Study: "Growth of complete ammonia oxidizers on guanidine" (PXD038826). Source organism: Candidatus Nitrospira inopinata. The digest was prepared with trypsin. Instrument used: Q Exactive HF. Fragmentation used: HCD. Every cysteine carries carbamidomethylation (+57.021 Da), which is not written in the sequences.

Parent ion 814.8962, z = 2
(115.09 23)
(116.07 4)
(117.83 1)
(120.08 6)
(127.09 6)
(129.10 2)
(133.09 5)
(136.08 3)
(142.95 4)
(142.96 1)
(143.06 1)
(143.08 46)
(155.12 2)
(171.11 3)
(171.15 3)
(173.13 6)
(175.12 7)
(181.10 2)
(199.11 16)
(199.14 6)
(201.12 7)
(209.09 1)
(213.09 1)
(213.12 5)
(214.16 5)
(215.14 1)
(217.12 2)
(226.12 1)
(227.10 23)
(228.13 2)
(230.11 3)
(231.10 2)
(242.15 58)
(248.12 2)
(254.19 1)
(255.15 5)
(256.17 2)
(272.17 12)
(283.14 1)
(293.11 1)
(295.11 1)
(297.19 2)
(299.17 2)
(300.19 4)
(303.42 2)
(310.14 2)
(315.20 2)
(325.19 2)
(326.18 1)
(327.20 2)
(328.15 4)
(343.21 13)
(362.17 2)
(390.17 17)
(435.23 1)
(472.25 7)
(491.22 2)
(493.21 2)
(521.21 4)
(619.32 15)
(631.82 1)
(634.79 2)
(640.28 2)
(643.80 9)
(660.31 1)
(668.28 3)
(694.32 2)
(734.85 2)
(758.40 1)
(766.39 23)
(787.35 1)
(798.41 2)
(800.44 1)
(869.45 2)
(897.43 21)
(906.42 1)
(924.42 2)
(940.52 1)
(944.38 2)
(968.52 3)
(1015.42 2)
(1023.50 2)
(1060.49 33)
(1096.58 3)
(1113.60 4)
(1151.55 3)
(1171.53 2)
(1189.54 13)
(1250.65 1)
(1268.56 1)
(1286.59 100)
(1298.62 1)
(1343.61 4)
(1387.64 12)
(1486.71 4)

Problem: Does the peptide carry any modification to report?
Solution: Yes - carbamylation on the N-terminus.

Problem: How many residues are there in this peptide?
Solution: The peptide is 13 residues long.

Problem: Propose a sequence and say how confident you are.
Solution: (+43.01)-VVTPEYMFFEAPR (0.85)

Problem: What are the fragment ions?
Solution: 242.15 (b2); 143.08 (b1); 1060.49 (y8); 227.10 (int(PE)); 115.09 (a1); 766.39 (y6); 897.43 (y7); 390.17 (int(PEY)); 199.11 (int(TP)); 619.32 (y5); 343.21 (y3); 1189.54 (y9); 272.17 (y2); 1387.64 (y11); 643.80 (y10²⁺); 472.25 (y4); 201.12 (int(VT)); 175.12 (y1); 173.13 (int(VT-CO)); 120.08 (immonium F); 255.15 (y2-NH3); 214.16 (a2); 521.21 (int(PEYM)); 1486.71 (y12); 328.15 (int(TPE)); 668.28 (int(PEYMF)); 136.08 (immonium Y); 171.11 (int(TP-CO)); 315.20 (a3); 491.22 (int(TPEY)); 181.10 (int(TP-H2O)); 1171.53 (y9-H2O); 694.32 (y11²⁺); 310.14 (int(TPE-H2O)); 325.19 (b3-H2O); 634.79 (y10-H2O²⁺); 734.85 (y12-H2O²⁺); 209.09 (int(PE-H2O)); 1268.56 (b10-H2O); 326.18 (y3-NH3); 295.11 (int(YM)); 293.11 (int(EY))

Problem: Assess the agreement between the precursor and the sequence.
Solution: From the calculated m/z, 814.8925, an error of +4.5 ppm follows.

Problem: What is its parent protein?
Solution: 2-oxoglutarate:ferredoxin oxidoredutase alpha subunit (forA, A0A0S4KPW9), residues 38 to 50.